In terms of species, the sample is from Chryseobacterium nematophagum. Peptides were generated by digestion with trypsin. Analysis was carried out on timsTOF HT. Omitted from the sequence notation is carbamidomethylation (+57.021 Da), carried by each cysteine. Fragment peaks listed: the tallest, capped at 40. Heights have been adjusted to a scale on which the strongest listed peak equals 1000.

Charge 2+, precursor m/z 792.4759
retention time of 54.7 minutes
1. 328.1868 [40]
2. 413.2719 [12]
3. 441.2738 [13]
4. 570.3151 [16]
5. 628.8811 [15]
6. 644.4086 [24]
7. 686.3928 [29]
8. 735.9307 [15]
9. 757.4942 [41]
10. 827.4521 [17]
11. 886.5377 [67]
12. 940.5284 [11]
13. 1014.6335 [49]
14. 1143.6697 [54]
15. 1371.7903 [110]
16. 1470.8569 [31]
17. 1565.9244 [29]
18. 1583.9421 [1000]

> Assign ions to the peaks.
y6: 644.4086
y7 +L: 757.4942
y8 +E: 886.5377
y9 +K: 1014.6335
y10 +E: 1143.6697
y11(2+) +I: 628.8811
y12 +D: 1371.7903
y12(2+): 686.3928
y13 +V: 1470.8569
y13(2+): 735.9307
b3 +LVD: 328.1868
b4 +I: 441.2738
b5 +E: 570.3151
b7 +KE: 827.4521
b8 +L: 940.5284
precursor: 1583.9421

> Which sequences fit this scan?
LVDIEKELSVIVAR
Match confidence: 0.99
Also possible: n/a